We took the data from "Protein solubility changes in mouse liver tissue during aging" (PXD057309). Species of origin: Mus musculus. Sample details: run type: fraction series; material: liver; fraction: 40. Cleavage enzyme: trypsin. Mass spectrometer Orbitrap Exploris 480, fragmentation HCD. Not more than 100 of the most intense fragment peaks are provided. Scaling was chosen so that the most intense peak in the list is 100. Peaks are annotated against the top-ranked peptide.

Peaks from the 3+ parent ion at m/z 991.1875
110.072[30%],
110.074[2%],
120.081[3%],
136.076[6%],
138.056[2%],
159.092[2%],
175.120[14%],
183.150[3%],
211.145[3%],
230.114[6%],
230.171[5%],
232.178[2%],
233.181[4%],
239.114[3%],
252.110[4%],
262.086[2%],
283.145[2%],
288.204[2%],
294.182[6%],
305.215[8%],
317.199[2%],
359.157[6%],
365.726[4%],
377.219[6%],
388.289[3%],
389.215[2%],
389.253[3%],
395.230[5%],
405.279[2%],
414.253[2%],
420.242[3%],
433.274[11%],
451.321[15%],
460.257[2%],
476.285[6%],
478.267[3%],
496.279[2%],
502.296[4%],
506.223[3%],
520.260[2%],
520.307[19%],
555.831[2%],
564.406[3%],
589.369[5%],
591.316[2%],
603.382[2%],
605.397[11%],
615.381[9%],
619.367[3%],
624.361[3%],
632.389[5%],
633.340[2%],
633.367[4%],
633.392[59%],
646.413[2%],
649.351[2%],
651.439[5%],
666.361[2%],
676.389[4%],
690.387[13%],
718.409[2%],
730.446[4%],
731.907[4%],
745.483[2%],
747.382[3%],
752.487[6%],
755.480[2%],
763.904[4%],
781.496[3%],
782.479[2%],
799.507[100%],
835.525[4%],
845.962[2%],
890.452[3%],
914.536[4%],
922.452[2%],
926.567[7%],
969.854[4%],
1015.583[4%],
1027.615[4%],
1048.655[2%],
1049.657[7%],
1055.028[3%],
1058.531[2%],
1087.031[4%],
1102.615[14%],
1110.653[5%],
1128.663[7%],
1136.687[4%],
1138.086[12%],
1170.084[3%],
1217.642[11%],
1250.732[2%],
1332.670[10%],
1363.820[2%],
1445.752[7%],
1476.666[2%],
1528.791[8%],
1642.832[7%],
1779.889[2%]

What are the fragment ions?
[(175.120, "y1+"), (288.204, "y2+"), (389.253, "y3+"), (476.285, "y4+"), (589.369, "y5+"), (799.507, "y7+"), (914.536, "y8+"), (1015.583, "y9+"), (1102.615, "y10+"), (1217.642, "y11+"), (1332.670, "y12+"), (1445.752, "y13+"), (922.452, "y16++"), (1170.084, "y21++"), (433.274, "b1+"), (520.307, "b2+"), (633.392, "b3+"), (730.446, "b4+"), (926.567, "b6+"), (1027.615, "b7+"), (1128.663, "b8+"), (633.367, "b9++"), (690.387, "b10++"), (763.904, "b11++"), (1087.031, "b17++"), (781.496, "y7-H2O+"), (782.479, "y7-NH3+"), (1528.791, "y14-CH4SO+"), (1642.832, "y15-CH4SO+"), (1779.889, "y16-CH4SO+"), (890.452, "y16-CH4SO++"), (1138.086, "y21-CH4SO++"), (502.296, "b2-H2O+"), (615.381, "b3-H2O+"), (1110.653, "b8-H2O+"), (624.361, "b9-H2O++"), (405.279, "a1+"), (605.397, "a3+"), (969.854, "p-CH4SO+++"), (183.150, "internal-LP-CO"), (211.145, "internal-LP"), (239.114, "internal-TH"), (252.110, "internal-HN"), (262.086, "internal-NM[+15.9949]"), (294.182, "internal-PPV"), (395.230, "internal-SLPP"), (496.279, "internal-PPVTT"), (633.340, "internal-PPVTTH"), (110.072, "immonium H"), (305.215, "cleaved tag")]

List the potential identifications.
1. [+304.2071]-QSLPPVTTHNM[+15.9949]IDDSTDPILSTIR (prob. 99%)

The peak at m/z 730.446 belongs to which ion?
You are looking at b4+ at m/z 730.446, which corresponds to the first 4 residues (QSLP), charge 1+.

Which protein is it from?
Glycogen [starch] synthase, liver (Gys2, Q8VCB3), residues 438 to 461.